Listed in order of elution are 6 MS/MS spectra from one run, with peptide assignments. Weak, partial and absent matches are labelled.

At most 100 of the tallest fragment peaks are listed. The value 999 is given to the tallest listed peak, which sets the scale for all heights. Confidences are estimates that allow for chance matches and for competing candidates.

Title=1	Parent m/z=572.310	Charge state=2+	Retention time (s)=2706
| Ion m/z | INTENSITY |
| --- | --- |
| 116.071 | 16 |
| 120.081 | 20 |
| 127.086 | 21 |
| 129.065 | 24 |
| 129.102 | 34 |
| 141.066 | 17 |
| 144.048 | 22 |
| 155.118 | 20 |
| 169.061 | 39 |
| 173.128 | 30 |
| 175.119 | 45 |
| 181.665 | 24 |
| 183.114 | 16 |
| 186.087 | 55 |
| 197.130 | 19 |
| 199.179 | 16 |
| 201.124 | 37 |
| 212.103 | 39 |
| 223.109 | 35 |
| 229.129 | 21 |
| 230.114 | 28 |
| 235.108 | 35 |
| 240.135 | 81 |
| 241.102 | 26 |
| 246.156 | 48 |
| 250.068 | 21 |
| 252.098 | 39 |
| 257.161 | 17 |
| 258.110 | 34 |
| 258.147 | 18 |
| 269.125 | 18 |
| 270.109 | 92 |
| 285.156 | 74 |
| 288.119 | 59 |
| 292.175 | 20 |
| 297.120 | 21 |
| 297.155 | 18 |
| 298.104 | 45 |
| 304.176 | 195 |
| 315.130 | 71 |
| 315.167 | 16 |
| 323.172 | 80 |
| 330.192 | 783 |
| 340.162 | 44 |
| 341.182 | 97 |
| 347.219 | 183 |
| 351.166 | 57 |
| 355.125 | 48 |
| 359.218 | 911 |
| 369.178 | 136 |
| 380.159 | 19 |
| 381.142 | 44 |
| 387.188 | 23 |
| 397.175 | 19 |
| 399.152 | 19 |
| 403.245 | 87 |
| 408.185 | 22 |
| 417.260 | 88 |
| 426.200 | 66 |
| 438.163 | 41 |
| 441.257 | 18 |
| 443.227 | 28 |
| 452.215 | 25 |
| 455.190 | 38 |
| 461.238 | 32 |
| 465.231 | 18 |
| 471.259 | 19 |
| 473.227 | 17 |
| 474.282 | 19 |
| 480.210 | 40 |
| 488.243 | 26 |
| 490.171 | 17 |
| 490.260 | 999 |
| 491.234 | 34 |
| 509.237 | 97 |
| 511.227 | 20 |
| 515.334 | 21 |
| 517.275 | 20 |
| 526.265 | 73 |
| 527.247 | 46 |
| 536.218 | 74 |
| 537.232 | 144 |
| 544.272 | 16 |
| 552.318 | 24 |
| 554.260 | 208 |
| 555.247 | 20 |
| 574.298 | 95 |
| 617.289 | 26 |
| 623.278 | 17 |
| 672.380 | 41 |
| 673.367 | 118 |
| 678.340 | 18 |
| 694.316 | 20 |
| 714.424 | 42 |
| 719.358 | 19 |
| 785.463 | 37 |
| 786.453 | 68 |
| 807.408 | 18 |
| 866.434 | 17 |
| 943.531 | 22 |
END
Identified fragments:
m/z 175.12: y1
m/z 246.16: y2
m/z 517.28: y5
m/z 574.30: y6
m/z 673.37: y7
m/z 786.45: y8
m/z 129.07: b2
m/z 230.11: b3
m/z 471.26: b5
m/z 229.13: y2-NH3
m/z 443.23: y4-NH3
m/z 212.10: b3-H2O
m/z 340.16: b4-H2O
m/z 552.32: b6-H2O
Hits:
1) AGTQIVGGVN(+0.98)AR 0.85
Bonds covered: 8 of 11
Neutral mass: 1142.605 Da

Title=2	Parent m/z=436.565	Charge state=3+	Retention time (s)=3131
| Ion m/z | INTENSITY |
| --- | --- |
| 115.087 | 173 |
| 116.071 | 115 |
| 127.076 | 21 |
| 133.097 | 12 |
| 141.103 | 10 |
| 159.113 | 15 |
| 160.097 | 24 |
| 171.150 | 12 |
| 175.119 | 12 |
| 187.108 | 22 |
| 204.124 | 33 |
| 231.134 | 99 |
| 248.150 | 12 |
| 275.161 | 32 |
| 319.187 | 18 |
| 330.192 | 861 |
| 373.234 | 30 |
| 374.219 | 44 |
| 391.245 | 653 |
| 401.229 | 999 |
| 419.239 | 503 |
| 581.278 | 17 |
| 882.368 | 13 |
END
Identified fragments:
m/z 175.12: y1
m/z 581.28: y5
m/z 882.37: y8
m/z 171.15: a2
Hits:
1) VVLIDADGPHDR at M+1 0.60
Neutral mass: 1306.673 Da (M+1 peak)

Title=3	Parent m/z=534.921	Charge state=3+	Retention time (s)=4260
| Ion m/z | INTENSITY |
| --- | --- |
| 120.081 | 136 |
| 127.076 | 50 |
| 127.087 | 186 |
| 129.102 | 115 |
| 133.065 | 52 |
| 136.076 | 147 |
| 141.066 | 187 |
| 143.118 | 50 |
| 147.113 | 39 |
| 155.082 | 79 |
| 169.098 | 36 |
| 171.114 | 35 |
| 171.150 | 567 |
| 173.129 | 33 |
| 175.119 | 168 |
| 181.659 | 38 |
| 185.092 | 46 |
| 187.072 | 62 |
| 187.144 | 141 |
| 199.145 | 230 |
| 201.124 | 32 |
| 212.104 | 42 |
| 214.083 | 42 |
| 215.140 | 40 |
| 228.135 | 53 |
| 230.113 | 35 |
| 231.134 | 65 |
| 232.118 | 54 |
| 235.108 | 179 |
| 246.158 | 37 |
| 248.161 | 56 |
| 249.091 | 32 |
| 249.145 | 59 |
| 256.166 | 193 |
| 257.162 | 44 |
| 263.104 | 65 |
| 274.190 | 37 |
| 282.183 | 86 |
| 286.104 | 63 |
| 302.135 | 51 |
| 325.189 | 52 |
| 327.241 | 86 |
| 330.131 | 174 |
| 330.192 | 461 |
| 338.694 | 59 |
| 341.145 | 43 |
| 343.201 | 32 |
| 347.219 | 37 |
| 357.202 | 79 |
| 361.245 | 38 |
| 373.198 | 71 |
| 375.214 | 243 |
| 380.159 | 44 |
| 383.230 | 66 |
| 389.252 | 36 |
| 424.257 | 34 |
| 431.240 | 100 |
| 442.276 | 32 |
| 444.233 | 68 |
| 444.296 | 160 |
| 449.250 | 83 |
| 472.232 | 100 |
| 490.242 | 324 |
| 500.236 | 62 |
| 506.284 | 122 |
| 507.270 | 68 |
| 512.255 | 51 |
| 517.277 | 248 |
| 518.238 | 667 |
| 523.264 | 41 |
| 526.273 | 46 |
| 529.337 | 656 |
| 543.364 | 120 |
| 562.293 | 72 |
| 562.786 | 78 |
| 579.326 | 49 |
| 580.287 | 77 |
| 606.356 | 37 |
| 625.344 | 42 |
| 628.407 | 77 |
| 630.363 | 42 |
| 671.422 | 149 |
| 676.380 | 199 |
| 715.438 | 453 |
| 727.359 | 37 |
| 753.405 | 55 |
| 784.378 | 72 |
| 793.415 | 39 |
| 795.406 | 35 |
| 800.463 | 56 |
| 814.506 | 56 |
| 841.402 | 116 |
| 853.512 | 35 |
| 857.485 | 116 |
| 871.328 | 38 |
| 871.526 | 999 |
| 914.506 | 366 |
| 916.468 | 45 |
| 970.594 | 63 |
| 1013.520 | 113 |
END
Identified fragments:
m/z 175.12: y1
m/z 389.25: y3
m/z 579.33: y4
m/z 676.38: y5
m/z 338.69: y5^2
m/z 249.09: b2
m/z 185.09: b2-CH4SO
m/z 136.08: Imm-Y
Hits:
1) TM(+15.99)PTESYTPW(+3.99)ITR 0.35
Neutral mass: 1601.741 Da

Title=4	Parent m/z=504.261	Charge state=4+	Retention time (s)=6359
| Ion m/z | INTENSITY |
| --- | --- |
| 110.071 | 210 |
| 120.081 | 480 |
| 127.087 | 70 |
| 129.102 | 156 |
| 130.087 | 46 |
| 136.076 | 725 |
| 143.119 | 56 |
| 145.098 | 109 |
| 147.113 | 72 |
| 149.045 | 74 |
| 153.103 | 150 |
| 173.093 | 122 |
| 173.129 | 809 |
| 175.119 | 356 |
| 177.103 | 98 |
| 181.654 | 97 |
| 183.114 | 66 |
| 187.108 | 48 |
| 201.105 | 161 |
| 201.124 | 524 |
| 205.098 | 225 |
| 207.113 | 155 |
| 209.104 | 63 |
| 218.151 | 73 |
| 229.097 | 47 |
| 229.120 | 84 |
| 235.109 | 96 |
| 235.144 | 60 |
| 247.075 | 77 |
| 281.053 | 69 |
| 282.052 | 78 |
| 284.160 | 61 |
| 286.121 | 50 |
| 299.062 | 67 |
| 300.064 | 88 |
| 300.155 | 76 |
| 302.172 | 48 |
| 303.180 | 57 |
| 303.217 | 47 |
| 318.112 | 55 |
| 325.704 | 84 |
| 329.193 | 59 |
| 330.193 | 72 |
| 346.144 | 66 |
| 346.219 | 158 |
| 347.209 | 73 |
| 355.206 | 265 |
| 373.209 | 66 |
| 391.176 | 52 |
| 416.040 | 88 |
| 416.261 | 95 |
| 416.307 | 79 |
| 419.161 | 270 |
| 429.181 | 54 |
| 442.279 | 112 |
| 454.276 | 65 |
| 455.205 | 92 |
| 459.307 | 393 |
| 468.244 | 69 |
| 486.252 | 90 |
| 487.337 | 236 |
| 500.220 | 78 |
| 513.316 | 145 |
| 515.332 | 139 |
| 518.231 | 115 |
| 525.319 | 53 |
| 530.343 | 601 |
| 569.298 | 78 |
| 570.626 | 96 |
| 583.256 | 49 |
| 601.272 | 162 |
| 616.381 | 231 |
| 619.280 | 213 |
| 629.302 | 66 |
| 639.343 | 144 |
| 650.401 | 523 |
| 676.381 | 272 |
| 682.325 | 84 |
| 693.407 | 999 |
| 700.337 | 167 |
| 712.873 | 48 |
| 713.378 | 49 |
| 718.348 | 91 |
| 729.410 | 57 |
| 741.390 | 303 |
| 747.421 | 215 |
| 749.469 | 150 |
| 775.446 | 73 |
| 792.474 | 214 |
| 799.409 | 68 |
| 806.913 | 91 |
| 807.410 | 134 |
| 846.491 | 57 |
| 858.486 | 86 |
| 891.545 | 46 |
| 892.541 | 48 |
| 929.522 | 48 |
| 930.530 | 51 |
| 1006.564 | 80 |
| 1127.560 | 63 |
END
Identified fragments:
m/z 147.11: y1
m/z 218.15: y2
m/z 355.21: y3
m/z 454.28: y4
m/z 525.32: y5
m/z 858.49: y8
m/z 929.52: y9
m/z 639.34: y13^2
m/z 712.87: y14^2
m/z 741.39: y15^2
m/z 806.91: y16^2
m/z 570.63: y17^3
m/z 205.10: b2
m/z 129.10: y1-H2O
m/z 130.09: y1-NH3
m/z 201.12: y2-NH3
m/z 177.10: a2
m/z 286.12: internal-PMG
m/z 110.07: Imm-H
m/z 120.08: Imm-F
m/z 136.08: Imm-Y
m/z 713.38: y14^2 M+1
m/z 807.41: y16^2 M+1
m/z 930.53: y9 M+1
Hits:
1) FGVPMGFGGPHAGYLAVHAK at M+1 0.99
Bonds covered: 13 of 19
Neutral mass: 2013.015 Da (M+1 peak)

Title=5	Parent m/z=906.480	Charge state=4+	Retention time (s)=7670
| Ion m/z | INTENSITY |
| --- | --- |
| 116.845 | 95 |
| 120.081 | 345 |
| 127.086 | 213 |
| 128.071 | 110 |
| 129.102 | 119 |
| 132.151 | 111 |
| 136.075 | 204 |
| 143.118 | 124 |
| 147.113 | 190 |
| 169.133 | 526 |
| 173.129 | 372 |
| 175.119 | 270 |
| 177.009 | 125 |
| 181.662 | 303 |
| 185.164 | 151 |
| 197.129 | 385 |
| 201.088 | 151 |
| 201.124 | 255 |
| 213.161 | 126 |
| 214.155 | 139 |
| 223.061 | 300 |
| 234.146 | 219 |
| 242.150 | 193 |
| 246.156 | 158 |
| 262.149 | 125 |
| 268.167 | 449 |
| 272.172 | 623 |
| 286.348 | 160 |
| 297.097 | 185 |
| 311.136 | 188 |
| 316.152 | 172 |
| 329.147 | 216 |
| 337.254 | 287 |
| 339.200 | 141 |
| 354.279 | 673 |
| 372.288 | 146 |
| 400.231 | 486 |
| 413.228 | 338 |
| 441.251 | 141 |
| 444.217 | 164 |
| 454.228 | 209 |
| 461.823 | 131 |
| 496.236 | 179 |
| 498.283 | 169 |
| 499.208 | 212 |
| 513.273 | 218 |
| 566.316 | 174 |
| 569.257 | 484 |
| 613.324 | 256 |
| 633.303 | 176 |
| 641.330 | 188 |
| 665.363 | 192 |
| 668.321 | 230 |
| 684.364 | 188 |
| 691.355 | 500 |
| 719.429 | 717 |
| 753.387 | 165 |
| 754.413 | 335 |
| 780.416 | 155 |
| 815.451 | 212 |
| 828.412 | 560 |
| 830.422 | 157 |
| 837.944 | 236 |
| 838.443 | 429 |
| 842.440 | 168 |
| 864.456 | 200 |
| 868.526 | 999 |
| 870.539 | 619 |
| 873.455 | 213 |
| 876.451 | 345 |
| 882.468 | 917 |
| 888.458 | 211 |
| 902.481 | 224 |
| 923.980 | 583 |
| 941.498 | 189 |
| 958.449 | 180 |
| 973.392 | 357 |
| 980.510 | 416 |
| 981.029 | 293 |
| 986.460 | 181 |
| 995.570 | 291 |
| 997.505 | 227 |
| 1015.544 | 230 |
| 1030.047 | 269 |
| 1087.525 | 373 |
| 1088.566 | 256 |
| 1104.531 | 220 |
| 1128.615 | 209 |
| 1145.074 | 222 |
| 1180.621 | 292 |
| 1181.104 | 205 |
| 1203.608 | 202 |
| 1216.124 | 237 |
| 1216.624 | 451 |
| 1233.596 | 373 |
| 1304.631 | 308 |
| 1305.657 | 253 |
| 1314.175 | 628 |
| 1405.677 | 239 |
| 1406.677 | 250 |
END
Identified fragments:
m/z 175.12: y1
m/z 246.16: y2
m/z 400.23: y4
m/z 691.36: y7
m/z 828.41: y8
m/z 941.50: y9
m/z 1233.60: y11
m/z 1304.63: y12
m/z 1405.68: y13
m/z 837.94: y16^2
m/z 873.46: y17^2
m/z 923.98: y18^2
m/z 980.51: y19^2
m/z 1030.05: y20^2
m/z 1145.07: y22^2
m/z 1216.12: y24^2
m/z 1314.18: y26^2
m/z 876.45: y26^3
m/z 242.15: b2
m/z 513.27: b5
m/z 754.41: b8
m/z 882.47: b10
m/z 995.57: b11
m/z 1087.53: y10-NH3
m/z 1305.66: y26-NH3^2
m/z 496.24: b5-NH3
m/z 665.36: b7-H2O
m/z 864.46: b10-H2O
m/z 214.16: a2
m/z 268.17: internal-GIP
m/z 339.20: internal-AGIP
m/z 454.23: internal-PVAAD
m/z 569.26: internal-PVAADD
m/z 136.08: Imm-Y
m/z 838.44: y16^2 M+1
m/z 1216.62: y24^2 M+1
m/z 1406.68: y13 M+1
Hits:
1) QIAEALGAAGIPVAADDVITAGVLTAEYLHGAYPGAR at M+1 0.99
Bonds covered: 21 of 36
Neutral mass: 3621.891 Da (M+1 peak)

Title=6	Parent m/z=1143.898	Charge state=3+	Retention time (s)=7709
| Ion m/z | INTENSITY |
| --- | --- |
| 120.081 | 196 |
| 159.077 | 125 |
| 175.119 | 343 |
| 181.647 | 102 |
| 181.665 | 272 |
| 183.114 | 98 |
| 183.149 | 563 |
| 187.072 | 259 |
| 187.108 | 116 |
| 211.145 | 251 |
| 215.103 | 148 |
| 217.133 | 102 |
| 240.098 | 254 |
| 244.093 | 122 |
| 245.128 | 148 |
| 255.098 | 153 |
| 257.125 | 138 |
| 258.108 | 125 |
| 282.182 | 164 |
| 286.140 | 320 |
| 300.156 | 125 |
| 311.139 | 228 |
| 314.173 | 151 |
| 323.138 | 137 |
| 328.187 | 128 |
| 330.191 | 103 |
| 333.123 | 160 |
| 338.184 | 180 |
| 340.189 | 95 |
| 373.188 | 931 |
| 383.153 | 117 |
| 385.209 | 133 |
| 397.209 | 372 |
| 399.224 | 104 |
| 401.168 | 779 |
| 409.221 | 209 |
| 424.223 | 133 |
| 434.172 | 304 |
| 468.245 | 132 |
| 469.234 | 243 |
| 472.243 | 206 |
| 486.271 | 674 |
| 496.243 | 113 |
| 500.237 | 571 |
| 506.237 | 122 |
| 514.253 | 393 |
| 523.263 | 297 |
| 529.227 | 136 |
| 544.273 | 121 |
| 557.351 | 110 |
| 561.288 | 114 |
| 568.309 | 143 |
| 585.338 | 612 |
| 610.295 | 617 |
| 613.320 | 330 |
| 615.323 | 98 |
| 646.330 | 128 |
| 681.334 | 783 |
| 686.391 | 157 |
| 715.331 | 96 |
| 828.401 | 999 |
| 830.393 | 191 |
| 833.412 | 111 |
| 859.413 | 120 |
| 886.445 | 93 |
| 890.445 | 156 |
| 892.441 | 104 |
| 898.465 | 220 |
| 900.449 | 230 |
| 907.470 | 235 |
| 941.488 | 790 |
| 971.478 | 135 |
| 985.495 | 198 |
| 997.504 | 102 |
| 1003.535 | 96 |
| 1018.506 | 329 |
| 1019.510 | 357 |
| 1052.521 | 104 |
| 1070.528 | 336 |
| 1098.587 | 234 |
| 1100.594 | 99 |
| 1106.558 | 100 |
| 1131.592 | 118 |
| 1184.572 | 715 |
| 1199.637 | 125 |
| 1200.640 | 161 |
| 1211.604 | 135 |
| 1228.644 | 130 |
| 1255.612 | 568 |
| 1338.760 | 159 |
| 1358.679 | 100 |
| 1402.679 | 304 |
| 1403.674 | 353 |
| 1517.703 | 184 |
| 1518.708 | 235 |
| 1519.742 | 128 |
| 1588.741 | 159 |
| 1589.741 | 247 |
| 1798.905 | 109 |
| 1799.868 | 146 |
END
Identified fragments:
m/z 175.12: y1
m/z 338.18: y2
m/z 409.22: y3
m/z 523.26: y4
m/z 610.30: y5
m/z 681.33: y6
m/z 828.40: y7
m/z 941.49: y8
m/z 1070.53: y9
m/z 1184.57: y10
m/z 1255.61: y11
m/z 1402.68: y12
m/z 1517.70: y13
m/z 1588.74: y14
m/z 187.07: b2
m/z 286.14: b3
m/z 401.17: b4
m/z 500.24: b5
m/z 613.32: b6
m/z 985.50: b9
m/z 1098.59: b10
m/z 506.24: y4-NH3
m/z 1052.52: y9-H2O
m/z 383.15: b4-H2O
m/z 159.08: a2
m/z 472.24: a5
m/z 183.15: internal-LP-CO
m/z 187.11: internal-VD-CO
m/z 211.15: internal-LP
m/z 215.10: internal-VD
m/z 217.13: internal-PF-CO
m/z 244.09: internal-NE
m/z 245.13: internal-PF
m/z 282.18: internal-PIA
m/z 300.16: internal-IAD
m/z 314.17: internal-VDV
m/z 328.19: internal-DVL
m/z 333.12: internal-M(+15.99)GQ
m/z 373.19: internal-PFQ
m/z 397.21: internal-PIAD
m/z 434.17: internal-TM(+15.99)GQ
m/z 486.27: internal-LPFQ
m/z 585.34: internal-PFQLV
m/z 686.39: internal-PFQLVT
m/z 120.08: Imm-F
m/z 1403.67: y12 M+1
m/z 1518.71: y13 M+1
m/z 1589.74: y14 M+1
Hits:
1) GEVDVLPFQLVTM(+15.99)GQPIADFANELFASNAYR at M+1 0.90
2) GEVDVLPFQLVTM(+15.99)GQ(+0.98)PIADFANELFASNAYR 0.05
A deamidated peptide is hard to tell from a heavier isotope of the unmodified one.
Bonds covered: 21 of 30
Neutral mass: 3428.672 Da (M+1 peak)

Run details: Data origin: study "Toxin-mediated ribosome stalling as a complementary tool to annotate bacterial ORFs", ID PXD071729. Sample from Mycobacterium tuberculosis H37Rv. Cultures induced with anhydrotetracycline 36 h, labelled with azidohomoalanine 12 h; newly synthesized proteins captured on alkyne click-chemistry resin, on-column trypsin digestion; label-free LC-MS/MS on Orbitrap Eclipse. Protein cleavage by trypsin. The data come from Orbitrap Eclipse.